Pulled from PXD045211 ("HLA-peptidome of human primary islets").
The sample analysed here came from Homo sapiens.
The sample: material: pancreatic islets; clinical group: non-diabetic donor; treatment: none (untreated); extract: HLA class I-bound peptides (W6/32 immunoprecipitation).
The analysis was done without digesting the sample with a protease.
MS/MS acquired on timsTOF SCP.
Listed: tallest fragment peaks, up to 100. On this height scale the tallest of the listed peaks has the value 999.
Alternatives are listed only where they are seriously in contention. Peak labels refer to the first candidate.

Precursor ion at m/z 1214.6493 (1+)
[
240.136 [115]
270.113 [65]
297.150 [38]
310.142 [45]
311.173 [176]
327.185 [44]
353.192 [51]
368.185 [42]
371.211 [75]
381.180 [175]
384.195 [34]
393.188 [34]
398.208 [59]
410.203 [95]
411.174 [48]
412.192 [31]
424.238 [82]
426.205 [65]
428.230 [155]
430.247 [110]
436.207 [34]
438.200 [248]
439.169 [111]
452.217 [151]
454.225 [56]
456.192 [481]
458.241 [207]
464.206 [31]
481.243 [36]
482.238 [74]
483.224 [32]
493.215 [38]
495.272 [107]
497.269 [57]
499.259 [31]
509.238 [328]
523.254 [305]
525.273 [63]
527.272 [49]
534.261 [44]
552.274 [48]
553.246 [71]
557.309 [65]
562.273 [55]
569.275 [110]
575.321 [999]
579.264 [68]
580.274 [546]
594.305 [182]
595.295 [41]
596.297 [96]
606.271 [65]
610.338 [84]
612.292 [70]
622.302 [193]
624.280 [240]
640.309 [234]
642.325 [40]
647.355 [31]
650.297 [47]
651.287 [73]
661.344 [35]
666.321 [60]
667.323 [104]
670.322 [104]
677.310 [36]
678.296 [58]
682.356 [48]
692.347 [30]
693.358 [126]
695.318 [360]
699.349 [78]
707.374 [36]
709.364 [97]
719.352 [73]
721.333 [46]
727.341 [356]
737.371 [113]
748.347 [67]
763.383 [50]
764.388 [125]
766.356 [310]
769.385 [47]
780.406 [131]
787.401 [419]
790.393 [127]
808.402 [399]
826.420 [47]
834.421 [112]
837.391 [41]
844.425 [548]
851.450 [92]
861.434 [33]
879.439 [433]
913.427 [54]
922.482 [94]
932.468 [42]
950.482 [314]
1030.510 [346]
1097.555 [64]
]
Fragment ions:
240.136  internal PAA
270.113  internal GPD
310.142  internal PDP
311.173  internal PAAA
371.211  b3
381.180  internal PDPA
428.230  b4
452.217  internal PDPAA
456.192  internal WGPD
458.241  internal PAAAF
523.254  internal PDPAAA
525.273  b5
575.321  y6
622.302  b6-H2O
640.309  b6
709.364  a7
719.352  b7-H2O
737.371  b7
769.385  y8-H2O
780.406  a8
787.401  y8
790.393  b8-H2O
808.402  b8
826.420  y9-H2O
844.425  y9
851.450  a9
861.434  b9-H2O
879.439  b9
922.482  a10
932.468  b10-H2O
950.482  b10
1030.510  y10
1097.555  b11
Sequence: ALWGPDPAAAFV
Match confidence: 0.90
Modifications: none
Elemental formula: C59H83N13O15
Calculated mass: 1213.6132 Da
Precursor error: +23.8 ppm
Matched intensity: 53%
Cleavages seen: 10 of 11
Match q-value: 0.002
Precursor neutral mass: 1213.642 Da
Order not fixed by the main ion series: A1-L2